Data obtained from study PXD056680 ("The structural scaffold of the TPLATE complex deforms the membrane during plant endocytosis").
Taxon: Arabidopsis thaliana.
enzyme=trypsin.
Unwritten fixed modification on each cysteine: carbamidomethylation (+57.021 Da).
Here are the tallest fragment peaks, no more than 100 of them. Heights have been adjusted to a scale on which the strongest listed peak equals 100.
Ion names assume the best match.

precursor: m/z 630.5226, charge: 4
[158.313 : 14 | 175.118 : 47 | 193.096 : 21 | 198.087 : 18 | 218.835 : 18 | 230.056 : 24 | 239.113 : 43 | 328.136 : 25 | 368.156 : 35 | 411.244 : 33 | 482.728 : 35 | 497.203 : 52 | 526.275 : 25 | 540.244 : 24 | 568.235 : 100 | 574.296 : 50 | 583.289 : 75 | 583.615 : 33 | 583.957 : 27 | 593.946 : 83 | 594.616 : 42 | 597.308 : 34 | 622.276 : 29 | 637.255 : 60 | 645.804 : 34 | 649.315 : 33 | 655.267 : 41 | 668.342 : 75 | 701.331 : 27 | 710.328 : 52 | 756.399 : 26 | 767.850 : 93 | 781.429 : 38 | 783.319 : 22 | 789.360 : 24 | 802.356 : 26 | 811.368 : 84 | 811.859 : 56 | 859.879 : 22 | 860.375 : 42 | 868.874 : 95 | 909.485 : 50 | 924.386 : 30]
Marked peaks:
175.118 → y1
411.244 → y3
526.275 → y4
597.308 → y5
668.342 → y6
781.429 → y7
909.485 → y8
645.804 → y11^2
710.328 → y12^2
767.850 → y13^2
811.368 → y14^2
868.874 → y15^2
622.276 → y16^3
239.113 → b2
368.156 → b3
497.203 → b4
568.235 → b5
655.267 → b6
328.136 → b6^2
783.319 → b7
701.331 → y12-18^2
802.356 → y14-18^2
859.879 → y15-18^2
924.386 → y16-17^2
637.255 → b6-18
860.375 → y15-18^2 iso1
Peptide matches:
1. THEEASQDSDEDEHQLAADVHR (confidence 0.99)
Modifications: none
Chemical formula: C100H151N33O44
Monoisotopic mass: 2518.0593 Da
Mass error: +0.8 ppm
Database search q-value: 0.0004
Residues whose order the peaks leave open: T1-H2, D12-H14, V20-H21